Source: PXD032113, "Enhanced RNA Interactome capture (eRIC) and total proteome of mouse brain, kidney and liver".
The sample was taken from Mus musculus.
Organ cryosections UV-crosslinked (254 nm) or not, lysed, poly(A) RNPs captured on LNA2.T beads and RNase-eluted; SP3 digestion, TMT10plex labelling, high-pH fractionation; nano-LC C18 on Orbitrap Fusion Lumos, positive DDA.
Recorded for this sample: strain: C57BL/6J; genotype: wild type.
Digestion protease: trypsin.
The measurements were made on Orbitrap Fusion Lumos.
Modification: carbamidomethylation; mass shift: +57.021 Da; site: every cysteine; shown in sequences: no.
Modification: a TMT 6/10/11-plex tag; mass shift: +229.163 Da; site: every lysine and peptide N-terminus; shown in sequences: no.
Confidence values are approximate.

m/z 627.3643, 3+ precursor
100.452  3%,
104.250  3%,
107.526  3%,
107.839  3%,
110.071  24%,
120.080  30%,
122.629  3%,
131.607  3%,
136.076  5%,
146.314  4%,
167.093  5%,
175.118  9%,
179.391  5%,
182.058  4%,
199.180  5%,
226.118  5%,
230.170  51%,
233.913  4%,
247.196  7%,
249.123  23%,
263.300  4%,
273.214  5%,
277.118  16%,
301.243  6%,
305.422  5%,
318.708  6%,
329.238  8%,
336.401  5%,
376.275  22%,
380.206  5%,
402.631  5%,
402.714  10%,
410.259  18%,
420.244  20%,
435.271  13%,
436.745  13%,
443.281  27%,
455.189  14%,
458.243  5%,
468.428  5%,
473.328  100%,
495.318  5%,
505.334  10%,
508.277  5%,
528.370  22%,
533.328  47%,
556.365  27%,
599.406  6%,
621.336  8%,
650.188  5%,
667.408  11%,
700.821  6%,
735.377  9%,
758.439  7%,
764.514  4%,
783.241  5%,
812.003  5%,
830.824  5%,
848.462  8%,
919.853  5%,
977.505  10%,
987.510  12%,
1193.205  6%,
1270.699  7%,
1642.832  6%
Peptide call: W[+3.9949]LPQNDLLGHPK, uncertain, 60%; alternatively W[+3.9949]IPQNDLLGHPK, outside chance, 30%
Peak identities (first sequence): 376.275 = y1, 473.328 = y2, 667.408 = y4, 420.244 = b1, 533.328 = b2, 758.439 = b4, 987.510 = b6, 1270.699 = b9, 505.334 = a2, 455.189 = int. PQND, 110.071 = imm H, 230.170 = whole tag